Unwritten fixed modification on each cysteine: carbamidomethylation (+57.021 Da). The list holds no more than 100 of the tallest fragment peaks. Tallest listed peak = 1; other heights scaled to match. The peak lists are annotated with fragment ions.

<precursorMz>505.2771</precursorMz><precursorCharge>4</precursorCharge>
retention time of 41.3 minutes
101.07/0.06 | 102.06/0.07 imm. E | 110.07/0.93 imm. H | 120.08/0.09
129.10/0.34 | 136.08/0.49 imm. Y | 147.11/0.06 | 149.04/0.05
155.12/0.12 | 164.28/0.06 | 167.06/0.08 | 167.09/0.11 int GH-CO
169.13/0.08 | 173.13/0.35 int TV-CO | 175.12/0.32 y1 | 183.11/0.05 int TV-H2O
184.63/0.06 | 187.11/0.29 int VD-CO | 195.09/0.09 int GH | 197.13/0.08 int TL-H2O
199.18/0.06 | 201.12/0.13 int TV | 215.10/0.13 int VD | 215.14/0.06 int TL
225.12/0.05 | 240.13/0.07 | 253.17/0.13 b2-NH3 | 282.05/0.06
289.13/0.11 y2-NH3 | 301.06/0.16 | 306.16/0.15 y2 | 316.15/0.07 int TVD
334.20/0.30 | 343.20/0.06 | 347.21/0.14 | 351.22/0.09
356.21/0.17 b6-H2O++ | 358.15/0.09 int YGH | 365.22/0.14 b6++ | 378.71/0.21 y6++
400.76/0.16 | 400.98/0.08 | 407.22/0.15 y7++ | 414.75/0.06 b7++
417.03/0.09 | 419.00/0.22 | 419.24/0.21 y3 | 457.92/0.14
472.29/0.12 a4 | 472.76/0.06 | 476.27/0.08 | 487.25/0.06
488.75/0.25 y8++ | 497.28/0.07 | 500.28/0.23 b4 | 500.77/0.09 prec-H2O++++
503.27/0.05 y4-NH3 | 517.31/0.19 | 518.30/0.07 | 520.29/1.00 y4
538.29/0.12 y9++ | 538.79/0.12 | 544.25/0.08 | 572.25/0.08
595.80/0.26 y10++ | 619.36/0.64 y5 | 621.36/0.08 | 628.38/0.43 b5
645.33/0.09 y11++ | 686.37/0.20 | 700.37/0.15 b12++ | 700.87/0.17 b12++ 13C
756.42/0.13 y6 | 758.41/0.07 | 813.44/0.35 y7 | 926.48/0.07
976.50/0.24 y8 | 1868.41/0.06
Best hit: IRTEKTVDVYGHVTLMR - high
PTMs: none
Formula: C88H148N26O26S
Calculated monoisotopic mass: 2017.0779 Da
Precursor error: +0.7 ppm
Bond coverage: 13 of 16
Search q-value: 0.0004
Order not fixed by the main ion series: I1-E4

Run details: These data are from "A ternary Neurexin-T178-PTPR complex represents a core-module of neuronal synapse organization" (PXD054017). Organisms in this study: Mus musculus and Rattus norvegicus. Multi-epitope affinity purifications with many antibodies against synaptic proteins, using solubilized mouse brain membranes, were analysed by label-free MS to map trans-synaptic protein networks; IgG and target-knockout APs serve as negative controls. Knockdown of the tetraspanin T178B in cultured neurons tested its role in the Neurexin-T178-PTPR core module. Enzyme used for proteolysis: trypsin.